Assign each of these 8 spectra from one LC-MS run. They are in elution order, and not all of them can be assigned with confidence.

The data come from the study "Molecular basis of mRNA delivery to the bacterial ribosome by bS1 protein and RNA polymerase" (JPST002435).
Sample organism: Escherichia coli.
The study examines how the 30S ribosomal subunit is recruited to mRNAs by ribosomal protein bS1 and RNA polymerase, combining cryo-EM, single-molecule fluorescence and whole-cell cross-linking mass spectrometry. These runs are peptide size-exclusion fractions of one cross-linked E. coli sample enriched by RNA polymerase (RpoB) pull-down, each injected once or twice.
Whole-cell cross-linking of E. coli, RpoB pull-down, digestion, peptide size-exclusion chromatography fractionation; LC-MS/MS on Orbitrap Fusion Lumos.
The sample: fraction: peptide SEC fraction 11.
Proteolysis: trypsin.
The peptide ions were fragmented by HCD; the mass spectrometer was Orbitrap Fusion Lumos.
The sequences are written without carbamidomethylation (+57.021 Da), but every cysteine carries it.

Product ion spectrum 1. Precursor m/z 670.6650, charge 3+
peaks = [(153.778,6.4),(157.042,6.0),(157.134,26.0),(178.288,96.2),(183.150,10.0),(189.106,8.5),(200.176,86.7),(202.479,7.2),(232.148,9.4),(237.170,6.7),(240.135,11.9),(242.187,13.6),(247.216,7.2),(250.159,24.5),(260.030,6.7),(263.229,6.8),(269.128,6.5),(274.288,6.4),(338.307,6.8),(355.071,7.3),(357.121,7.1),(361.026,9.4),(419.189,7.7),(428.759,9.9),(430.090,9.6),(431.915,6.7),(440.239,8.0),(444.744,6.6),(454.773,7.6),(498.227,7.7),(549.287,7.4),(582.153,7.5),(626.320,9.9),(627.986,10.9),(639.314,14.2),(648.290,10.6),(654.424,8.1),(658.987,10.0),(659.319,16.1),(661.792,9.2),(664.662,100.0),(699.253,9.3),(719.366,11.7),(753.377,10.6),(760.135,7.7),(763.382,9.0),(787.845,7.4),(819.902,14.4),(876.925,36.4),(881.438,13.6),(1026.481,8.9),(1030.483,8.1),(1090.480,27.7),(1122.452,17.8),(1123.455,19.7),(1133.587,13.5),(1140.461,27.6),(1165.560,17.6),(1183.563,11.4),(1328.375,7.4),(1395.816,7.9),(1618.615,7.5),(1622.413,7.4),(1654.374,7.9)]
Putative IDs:
1. EKNNSLSQEVQNAQHQR [0.90]
Modified residues: none
Backbone bonds with an ion: 7 of 16
Observed mass: 2008.973 Da
Assigned peaks: 240.14 [b(2)-H2O] | 440.24 [y(3)] | 664.66 [p-H2O+++] | 719.37 [y(12)++] | 753.38 [y(6)] | 819.90 [y(14)++] | 876.93 [y(15)++] | 881.44 [y(7)] | 1030.48 [b(9)]

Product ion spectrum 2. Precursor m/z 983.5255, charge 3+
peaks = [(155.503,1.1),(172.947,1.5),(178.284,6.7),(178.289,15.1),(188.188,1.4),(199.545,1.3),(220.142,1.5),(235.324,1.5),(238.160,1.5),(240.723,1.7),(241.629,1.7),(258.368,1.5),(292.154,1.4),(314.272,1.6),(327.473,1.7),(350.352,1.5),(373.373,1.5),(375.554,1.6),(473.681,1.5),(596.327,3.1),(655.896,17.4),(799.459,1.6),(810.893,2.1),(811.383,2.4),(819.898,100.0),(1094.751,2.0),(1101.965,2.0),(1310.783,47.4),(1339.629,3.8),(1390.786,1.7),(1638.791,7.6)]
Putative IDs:
1. SIRNPQLYPLKPCKGTASM(+15.99)TLGCLVK [0.60]
Observed mass: 2947.555 Da
Assigned peaks: 655.90 [b(11)++] | 810.89 [y(15)-H2O++] | 811.38 [y(15)-NH3++] | 819.90 [y(15)++] | 1310.78 [b(11)] | 1390.79 [b(12)-NH3] | 1638.79 [y(15)]

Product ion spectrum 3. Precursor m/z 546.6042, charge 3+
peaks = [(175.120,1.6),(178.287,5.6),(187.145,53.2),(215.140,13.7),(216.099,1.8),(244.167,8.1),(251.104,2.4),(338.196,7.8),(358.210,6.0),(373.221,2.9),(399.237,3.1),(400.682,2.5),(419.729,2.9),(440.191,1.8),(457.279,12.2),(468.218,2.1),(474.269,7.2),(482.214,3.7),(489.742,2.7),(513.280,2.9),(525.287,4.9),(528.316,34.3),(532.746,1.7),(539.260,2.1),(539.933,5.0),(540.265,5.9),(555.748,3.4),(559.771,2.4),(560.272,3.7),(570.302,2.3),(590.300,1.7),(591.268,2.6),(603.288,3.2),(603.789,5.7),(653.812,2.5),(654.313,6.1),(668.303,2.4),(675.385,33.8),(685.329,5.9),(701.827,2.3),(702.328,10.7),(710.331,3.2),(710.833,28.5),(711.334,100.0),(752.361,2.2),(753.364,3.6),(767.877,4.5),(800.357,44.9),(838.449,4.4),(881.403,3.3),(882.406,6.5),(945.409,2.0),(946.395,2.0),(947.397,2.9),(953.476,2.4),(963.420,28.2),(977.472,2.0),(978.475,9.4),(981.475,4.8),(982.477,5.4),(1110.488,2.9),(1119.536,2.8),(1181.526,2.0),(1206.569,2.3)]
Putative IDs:
1. RLENGDDYFAVNPK [0.99]
Modified residues: none
Backbone bonds with an ion: 10 of 13
Observed mass: 1636.791 Da
Assigned peaks: 244.17 [y(2)] | 338.20 [y(6)++] | 358.21 [y(3)] | 399.24 [b(3)] | 400.68 [b(7)++] | 419.73 [y(7)++] | 457.28 [y(4)] | 482.21 [b(8)++] | 513.28 [b(4)] | 528.32 [y(5)] | 555.75 [b(9)++] | 570.30 [b(5)] | 591.27 [b(10)++] | 668.30 [b(6)-NH3] | 675.39 [y(6)] | 685.33 [b(6)] | 800.36 [b(7)] | 838.45 [y(7)] | 945.41 [b(8)-H2O] | 946.40 [b(8)-NH3] | 953.48 [y(8)] | 963.42 [b(8)] | 1110.49 [b(9)] | 1181.53 [b(10)]

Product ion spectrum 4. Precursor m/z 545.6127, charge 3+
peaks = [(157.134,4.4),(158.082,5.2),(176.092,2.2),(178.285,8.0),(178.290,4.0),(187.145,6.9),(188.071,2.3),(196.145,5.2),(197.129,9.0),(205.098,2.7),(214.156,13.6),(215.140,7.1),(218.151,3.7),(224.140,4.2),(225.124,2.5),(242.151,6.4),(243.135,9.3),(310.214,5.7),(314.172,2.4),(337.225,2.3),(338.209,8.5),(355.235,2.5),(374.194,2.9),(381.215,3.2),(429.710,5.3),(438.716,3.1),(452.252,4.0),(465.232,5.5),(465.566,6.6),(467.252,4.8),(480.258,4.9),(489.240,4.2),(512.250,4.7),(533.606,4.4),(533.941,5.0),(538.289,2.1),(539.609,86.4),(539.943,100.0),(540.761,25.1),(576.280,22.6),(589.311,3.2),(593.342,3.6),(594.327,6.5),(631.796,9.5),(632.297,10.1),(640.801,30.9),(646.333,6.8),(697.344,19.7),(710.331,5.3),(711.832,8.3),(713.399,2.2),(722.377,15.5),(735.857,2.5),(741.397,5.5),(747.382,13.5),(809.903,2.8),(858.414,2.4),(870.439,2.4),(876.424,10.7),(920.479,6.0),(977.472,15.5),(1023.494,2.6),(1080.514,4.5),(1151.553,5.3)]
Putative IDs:
1. QLIEAGFETGHAYAK [0.99]
Modified residues: none
Backbone bonds with an ion: 12 of 14
Observed mass: 1633.816 Da
Assigned peaks: 205.10 [internal GF] | 214.16 [a(2)] | 215.14 [internal IE-CO] | 218.15 [y(2)] | 224.14 [b(2)-H2O] | 225.12 [b(2)-NH3] | 242.15 [b(2)] | 243.14 [internal IE] | 314.17 [internal IEA] | 337.23 [b(3)-H2O] | 338.21 [b(3)-NH3] | 355.24 [b(3)] | 374.19 [y(7)++] | 381.22 [y(3)] | 429.71 [y(8)-H2O++] | 438.72 [y(8)++] | 452.25 [y(4)] | 465.23 [y(13)+++] | 465.57 [y(13)+++ 13C] | 467.25 [b(4)-NH3] | 512.25 [y(9)++] | 538.29 [b(5)-NH3] | 539.61 [p-H2O+++] | 539.94 [p-H2O+++ 13C] | 540.76 [y(10)++] | 576.28 [y(11)++] | 589.31 [y(5)] | 594.33 [b(6)-H2O] | 631.80 [y(12)-H2O++] | 632.30 [y(12)-H2O++ 13C] | 640.80 [y(12)++] | 646.33 [y(6)] | 697.34 [y(13)++] | 735.86 [b(14)-H2O++] | 741.40 [b(7)-H2O] | 747.38 [y(7)] | 858.41 [y(8)-H2O] | 870.44 [b(8)-H2O] | 876.42 [y(8)] | 1023.49 [y(9)] | 1080.51 [y(10)] | 1151.55 [y(11)]

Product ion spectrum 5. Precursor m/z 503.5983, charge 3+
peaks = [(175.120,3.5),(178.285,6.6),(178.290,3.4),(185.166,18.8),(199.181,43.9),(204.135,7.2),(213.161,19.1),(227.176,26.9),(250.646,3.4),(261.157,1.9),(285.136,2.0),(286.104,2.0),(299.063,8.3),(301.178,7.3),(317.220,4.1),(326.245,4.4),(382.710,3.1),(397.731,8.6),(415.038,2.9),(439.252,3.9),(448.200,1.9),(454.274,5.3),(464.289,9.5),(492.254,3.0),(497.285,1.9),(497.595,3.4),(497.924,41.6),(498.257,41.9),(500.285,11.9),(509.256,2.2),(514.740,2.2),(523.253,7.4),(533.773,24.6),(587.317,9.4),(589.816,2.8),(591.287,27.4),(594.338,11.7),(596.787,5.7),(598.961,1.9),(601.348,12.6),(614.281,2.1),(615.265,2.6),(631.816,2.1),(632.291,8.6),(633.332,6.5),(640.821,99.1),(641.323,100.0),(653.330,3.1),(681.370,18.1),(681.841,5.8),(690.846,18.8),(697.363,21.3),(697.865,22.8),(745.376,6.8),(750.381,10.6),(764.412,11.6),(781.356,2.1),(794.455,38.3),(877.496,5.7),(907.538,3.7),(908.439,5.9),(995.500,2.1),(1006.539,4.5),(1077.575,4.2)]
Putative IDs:
1. KDSTAELYHFIGK [0.99]
Modified residues: none
Backbone bonds with an ion: 12 of 12
Observed mass: 1507.773 Da
Assigned peaks: 204.14 [y(2)] | 301.18 [y(5)++] | 317.22 [y(3)] | 382.71 [y(6)++] | 439.25 [y(7)++] | 448.20 [internal YHF] | 464.29 [y(4)] | 497.60 [p-H2O+++] | 497.92 [p-NH3+++] | 498.26 [p-NH3+++ 13C] | 514.74 [b(9)-NH3++] | 523.25 [b(9)++] | 589.82 [y(10)++] | 596.79 [b(10)++] | 601.35 [y(5)] | 614.28 [b(6)-H2O] | 615.27 [b(6)-NH3] | 632.29 [b(6)] | 633.33 [y(11)++] | 653.33 [b(11)++] | 681.84 [b(12)++] | 690.85 [y(12)++] | 745.38 [b(7)] | 764.41 [y(6)] | 877.50 [y(7)] | 908.44 [b(8)] | 1006.54 [y(8)] | 1077.58 [y(9)]

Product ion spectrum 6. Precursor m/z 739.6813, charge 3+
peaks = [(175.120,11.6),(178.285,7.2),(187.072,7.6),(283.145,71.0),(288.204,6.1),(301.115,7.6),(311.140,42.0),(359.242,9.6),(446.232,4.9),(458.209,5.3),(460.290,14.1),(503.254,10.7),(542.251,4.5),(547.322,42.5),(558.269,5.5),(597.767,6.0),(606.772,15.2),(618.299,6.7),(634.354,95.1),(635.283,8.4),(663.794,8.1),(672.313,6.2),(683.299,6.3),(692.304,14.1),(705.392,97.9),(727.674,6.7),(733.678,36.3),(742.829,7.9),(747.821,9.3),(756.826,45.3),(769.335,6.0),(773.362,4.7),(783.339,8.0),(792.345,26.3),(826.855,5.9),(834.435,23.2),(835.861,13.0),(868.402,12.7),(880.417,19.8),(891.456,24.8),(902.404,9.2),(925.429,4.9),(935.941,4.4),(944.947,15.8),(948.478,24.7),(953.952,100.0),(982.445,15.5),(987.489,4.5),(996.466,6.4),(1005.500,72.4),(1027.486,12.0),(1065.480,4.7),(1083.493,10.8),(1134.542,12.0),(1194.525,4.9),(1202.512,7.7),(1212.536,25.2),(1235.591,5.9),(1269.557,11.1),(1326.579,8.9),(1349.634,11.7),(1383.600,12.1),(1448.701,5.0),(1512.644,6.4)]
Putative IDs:
1. YFFSSHVNTEGGGEASSTAIR [0.99]
Modified residues: none
Backbone bonds with an ion: 18 of 20
Observed mass: 2216.022 Da
Assigned peaks: 175.12 [y(1)] | 187.07 [internal EG] | 283.15 [a(2)] | 288.20 [y(2)] | 301.12 [internal EGGG] | 311.14 [b(2)] | 359.24 [y(3)] | 446.23 [y(9)++] | 458.21 [b(3)] | 460.29 [y(4)] | 503.25 [y(11)++] | 542.25 [b(9)++] | 547.32 [y(5)] | 597.77 [b(10)-H2O++] | 606.77 [b(10)++] | 618.30 [y(13)++] | 634.35 [y(6)] | 635.28 [b(11)++] | 663.79 [b(12)++] | 683.30 [b(13)-H2O++] | 692.30 [b(13)++] | 705.39 [y(7)] | 733.68 [p-H2O+++] | 747.82 [b(14)-H2O++] | 756.83 [b(14)++] | 769.34 [b(6)] | 783.34 [b(15)-H2O++] | 792.35 [b(15)++] | 826.86 [b(16)-H2O++] | 834.44 [y(8)] | 835.86 [b(16)++] | 868.40 [b(7)] | 880.42 [y(18)++] | 891.46 [y(9)] | 944.95 [y(19)-H2O++] | 948.48 [y(10)] | 953.95 [y(19)++] | 982.45 [b(8)] | 987.49 [y(11)-H2O] | 1005.50 [y(11)] | 1027.49 [y(20)++] | 1065.48 [b(9)-H2O] | 1083.49 [b(9)] | 1134.54 [y(12)] | 1194.53 [b(10)-H2O] | 1212.54 [b(10)] | 1235.59 [y(13)] | 1269.56 [b(11)] | 1326.58 [b(12)] | 1349.63 [y(14)] | 1383.60 [b(13)] | 1448.70 [y(15)] | 1512.64 [b(14)]

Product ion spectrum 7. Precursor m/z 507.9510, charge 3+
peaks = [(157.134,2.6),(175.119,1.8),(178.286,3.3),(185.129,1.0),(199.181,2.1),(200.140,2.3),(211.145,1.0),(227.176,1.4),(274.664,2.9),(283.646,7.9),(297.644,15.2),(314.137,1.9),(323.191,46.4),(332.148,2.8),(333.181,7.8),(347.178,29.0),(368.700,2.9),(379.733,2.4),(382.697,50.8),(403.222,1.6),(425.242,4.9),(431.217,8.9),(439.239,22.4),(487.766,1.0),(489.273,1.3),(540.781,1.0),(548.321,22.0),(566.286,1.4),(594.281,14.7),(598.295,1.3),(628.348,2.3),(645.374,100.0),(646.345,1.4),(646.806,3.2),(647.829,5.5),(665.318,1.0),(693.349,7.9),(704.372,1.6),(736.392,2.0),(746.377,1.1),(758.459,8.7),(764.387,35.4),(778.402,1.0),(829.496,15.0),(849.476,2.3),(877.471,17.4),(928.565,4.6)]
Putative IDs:
1. HGHVYVALPPLYR [0.99]
Modified residues: none
Backbone bonds with an ion: 8 of 12
Observed mass: 1520.831 Da
Assigned peaks: 157.13 [internal AL-CO] | 175.12 [y(1)] | 185.13 [internal AL] | 211.15 [internal LP] | 274.66 [y(4)++] | 297.64 [b(5)++] | 314.14 [b(3)-H2O] | 323.19 [y(5)++] | 332.15 [b(3)] | 347.18 [b(6)++] | 379.73 [y(6)++] | 382.70 [b(7)++] | 403.22 [a(4)] | 431.22 [b(4)] | 439.24 [b(8)++] | 487.77 [b(9)++] | 548.32 [y(4)] | 566.29 [a(5)] | 594.28 [b(5)] | 628.35 [y(5)-NH3] | 645.37 [y(5)] | 693.35 [b(6)] | 736.39 [a(7)] | 746.38 [b(7)-H2O] | 758.46 [y(6)] | 764.39 [b(7)] | 829.50 [y(7)] | 849.48 [a(8)] | 877.47 [b(8)] | 928.57 [y(8)]

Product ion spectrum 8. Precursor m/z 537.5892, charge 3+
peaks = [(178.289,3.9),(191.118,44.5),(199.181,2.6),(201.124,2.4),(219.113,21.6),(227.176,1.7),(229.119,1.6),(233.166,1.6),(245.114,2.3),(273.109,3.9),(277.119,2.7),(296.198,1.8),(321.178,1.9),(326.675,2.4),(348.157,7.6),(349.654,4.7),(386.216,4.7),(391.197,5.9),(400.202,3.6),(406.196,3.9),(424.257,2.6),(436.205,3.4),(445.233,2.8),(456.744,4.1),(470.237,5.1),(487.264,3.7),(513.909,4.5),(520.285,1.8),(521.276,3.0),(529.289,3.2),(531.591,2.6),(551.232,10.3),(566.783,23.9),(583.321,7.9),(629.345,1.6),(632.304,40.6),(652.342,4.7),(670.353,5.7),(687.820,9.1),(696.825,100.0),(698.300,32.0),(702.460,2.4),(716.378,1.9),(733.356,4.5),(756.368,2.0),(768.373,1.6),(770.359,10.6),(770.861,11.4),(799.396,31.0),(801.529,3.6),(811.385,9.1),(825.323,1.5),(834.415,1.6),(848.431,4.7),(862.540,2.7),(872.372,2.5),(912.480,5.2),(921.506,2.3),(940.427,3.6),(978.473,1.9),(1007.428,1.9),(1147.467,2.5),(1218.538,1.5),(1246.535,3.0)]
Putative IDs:
1. AFEMGWRPDMSGVK [0.99]
Modified residues: none
Backbone bonds with an ion: 7 of 13
Observed mass: 1609.746 Da
Assigned peaks: 191.12 [a(2)] | 219.11 [b(2)] | 277.12 [internal FE] | 348.16 [b(3)] | 445.23 [y(8)++] | 513.91 [y(13)+++] | 521.28 [y(5)] | 566.78 [y(10)++] | 632.30 [y(11)++] | 687.82 [y(12)-H2O++] | 696.83 [y(12)++] | 733.36 [y(7)] | 770.36 [y(13)++] | 770.86 [y(13)++ 13C]
Probably co-isolated: TRPDLSEIFDDSSK, charge 3, m/z 537.26; its peaks: 321.18 [y(3)] | 436.21 [y(4)] | 470.24 [b(4)] | 551.23 [y(5)] | 583.32 [b(5)] | 670.35 [b(6)] | 698.30 [y(6)] | 799.40 [b(7)] | 811.39 [y(7)] | 912.48 [b(8)] | 940.43 [y(8)]